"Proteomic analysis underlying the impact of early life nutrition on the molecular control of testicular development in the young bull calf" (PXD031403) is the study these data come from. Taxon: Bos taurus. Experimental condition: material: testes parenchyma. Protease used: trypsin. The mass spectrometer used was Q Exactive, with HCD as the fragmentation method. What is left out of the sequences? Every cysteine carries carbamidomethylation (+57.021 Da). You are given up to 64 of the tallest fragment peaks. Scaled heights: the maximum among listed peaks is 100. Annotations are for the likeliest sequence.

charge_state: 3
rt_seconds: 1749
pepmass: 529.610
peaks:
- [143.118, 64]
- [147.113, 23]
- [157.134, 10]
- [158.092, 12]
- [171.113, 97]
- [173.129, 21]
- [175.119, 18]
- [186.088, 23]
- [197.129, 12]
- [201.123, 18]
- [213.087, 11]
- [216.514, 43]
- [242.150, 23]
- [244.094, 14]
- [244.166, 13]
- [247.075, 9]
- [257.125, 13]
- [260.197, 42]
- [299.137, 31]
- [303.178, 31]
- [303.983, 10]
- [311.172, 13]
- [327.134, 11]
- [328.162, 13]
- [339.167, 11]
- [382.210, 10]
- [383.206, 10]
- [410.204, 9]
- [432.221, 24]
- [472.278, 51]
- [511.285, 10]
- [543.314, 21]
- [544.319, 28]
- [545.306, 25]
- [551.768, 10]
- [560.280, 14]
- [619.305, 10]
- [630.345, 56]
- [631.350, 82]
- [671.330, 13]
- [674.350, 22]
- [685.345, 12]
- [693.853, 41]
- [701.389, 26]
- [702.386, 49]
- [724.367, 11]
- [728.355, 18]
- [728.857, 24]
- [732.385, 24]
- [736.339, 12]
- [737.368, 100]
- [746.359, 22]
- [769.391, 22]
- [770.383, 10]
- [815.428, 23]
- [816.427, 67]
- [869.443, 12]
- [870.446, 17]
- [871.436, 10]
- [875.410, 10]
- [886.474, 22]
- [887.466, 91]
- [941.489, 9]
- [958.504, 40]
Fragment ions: 175.12 y1; 303.18 y2; 432.22 y3; 545.31 y4; 674.35 y5; 551.77 y9++; 693.85 y11++; 737.37 y12++; 201.12 b2; 158.09 y1-NH3; 685.35 y11-NH3++; 728.86 y12-NH3++; 311.17 b3-H2O; 173.13 a2; 671.33 internal-PTTEEL
Likeliest peptide: LSQRPTTEELEQR, secure
Formula: C65H111N21O25 | Intensity explained: 23% | Bond coverage: 8 of 12 | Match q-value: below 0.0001 | Organism: Bos taurus | Precursor neutral mass: 1585.808 Da | Residues whose order the peaks leave open: Q3-R4, P5-E8
Apparently also in the isolation window: VAANASAPDLK, charge 2, m/z 528.79; its peaks: 147.11 y1; 171.11 b2; 242.15 b3; 260.20 y2; 472.28 y4; 543.31 y5; 630.35 y6; 701.39 y7; 815.43 y8